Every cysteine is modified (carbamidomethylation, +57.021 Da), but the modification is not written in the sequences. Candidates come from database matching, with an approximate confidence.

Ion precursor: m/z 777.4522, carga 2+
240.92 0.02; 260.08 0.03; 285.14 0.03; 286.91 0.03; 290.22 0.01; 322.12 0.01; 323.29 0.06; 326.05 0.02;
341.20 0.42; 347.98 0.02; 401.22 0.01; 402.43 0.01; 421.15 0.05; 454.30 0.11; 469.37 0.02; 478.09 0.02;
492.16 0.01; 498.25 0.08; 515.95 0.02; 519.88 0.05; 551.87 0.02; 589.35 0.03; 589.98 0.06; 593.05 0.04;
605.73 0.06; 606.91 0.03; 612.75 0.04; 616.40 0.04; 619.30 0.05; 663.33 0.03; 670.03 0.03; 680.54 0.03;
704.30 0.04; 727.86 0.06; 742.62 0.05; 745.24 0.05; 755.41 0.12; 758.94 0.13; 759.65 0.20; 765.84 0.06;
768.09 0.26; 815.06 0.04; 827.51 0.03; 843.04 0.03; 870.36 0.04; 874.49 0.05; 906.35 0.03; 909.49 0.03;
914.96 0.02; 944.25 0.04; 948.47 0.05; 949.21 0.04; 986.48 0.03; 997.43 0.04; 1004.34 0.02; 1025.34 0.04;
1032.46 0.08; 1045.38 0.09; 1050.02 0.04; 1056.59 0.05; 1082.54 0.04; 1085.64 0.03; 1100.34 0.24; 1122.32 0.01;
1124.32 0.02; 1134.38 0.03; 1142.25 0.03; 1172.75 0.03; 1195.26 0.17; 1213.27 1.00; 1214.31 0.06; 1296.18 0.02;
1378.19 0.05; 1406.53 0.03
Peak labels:
- y3, 341.20
- y4, 454.30
- y6, 680.54
- y7, 827.51
- b9, 874.49
- b11, 1100.34
- y3-H2O, 323.29
- b11-H2O, 1082.54
- parent-H2O²⁺, 768.09
Suggested sequence: DLLGASGLM(+15.99)LLLPPK
P(correct): 99%
Modified residues: oxidation on M9 | Molecular formula: C71H124N16O20S | Calculated monoisotopic mass: 1552.8899 Da | Precursor mass error: -0.0 ppm | Matched intensity: 25% | Bond coverage: 4 of 14 | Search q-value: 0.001 | Stretches of unproven order: D1-L8, P13-K15

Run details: The analysed material came from Homo sapiens. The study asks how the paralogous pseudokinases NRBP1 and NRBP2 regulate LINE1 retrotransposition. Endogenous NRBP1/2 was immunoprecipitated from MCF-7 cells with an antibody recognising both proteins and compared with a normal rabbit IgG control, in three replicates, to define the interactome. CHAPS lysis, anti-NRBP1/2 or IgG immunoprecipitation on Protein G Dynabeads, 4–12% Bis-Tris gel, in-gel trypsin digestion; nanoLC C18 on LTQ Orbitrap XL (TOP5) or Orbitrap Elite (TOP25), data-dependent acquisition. Experimental condition: strain: MCF-7; material: cells; extract: immunoprecipitate, in-gel trypsin digest. Peptides were produced with trypsin as the protease. Low-resolution MS/MS; allow 0.5 m/z on fragment masses.